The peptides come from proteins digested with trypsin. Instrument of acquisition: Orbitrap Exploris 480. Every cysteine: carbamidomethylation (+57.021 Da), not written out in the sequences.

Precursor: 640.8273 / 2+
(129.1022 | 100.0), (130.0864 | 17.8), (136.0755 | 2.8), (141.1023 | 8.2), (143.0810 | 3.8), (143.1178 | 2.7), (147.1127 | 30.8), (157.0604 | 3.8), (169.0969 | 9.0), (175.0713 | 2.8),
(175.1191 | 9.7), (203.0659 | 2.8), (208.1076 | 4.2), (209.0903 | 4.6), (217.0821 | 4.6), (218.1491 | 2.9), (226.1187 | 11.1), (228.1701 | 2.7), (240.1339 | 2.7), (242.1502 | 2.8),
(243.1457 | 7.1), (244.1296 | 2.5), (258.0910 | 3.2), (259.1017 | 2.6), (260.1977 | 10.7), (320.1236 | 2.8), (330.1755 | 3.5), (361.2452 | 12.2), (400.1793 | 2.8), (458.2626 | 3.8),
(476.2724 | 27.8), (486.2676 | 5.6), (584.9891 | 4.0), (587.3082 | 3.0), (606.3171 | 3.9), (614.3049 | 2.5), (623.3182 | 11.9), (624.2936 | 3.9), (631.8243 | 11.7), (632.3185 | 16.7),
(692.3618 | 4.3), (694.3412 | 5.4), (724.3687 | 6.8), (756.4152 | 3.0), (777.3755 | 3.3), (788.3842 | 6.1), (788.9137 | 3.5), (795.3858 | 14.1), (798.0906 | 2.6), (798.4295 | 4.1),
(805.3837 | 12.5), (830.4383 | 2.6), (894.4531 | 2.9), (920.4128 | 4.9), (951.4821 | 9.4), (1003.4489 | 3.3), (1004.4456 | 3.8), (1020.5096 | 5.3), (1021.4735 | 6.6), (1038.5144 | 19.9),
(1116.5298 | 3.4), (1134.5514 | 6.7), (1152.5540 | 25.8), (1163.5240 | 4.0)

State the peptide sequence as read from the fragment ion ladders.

For precursor m/z 640.8273 and charge 2+: neutral mass 1279.640 Da.

The y series is read from the C-terminus and starts from water plus a proton (19.018):
y1 147.1127: +128.0949 = K
y2 260.1977: +113.0850 = L/I
y3 361.2452: +101.0475 = T
y4 476.2724: +115.0272 = D
y ion 694.3412: +218.0688 = a gap, perhaps A + M(+15.99), or M + S
y ion 795.3858: +101.0446 = T
y ion 894.4531: +99.0673 = V
y ion 951.4821: +57.0290 = G
y ion 1038.5144: +87.0323 = S
y ion 1152.5540: +114.0396 = N
The whole peptide (MH+) lies 128.09 above the last y ion, matching K

b series, read from the N-terminus, starting from a proton (1.007):
b2 243.1457: +242.1384 = a gap, perhaps E + L/I, or K + N
b3 330.1755: +87.0298 = S
b ion 486.2676: +156.0921 = a gap, perhaps R, or G + V
b ion 587.3082: +101.0406 = T
b ion 805.3837: +218.0755 = a gap, perhaps A + M(+15.99), or M + S
b ion 920.4128: +115.0291 = D
b ion 1134.5514: +214.1386 = a gap, perhaps L/I + T
Going from the last b ion to the whole peptide (MH+ minus water): 128.09 = K

So far the sequence reads KNSGVT[gap 218.0755]DTLK, with masses in place of the unread parts. Mass does not tell L from I, so L stands for either.

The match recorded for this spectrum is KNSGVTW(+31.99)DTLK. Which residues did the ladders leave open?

W(+31.99) accounts for the 218.0755 gap (calc. 218.069).
Total: 1279.641 Da calculated, 1279.640 Da from the precursor.

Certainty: 90%
Assignments: {"147.1127": "y1", "260.1977": "y2", "361.2452": "y3", "476.2724": "y4", "694.3412": "y5", "795.3858": "y6", "894.4531": "y7", "951.4821": "y8", "1038.5144": "y9", "1152.5540": "y10", "243.1457": "b2", "330.1755": "b3", "486.2676": "b5", "587.3082": "b6", "805.3837": "b7", "920.4128": "b8", "1134.5514": "b10", "129.1022": "y1-H2O", "130.0864": "y1-NH3", "458.2626": "y4-H2O", "777.3755": "y6-H2O", "1020.5096": "y9-H2O", "226.1187": "b2-NH3", "1003.4489": "b9-H2O", "1004.4456": "b9-NH3", "1116.5298": "b10-H2O", "631.8243": "p-H2O²⁺", "632.3185": "p-NH3²⁺", "217.0821": "internal DT", "244.1296": "internal SGV", "259.1017": "internal NSG", "320.1236": "internal TW(+31.99)"}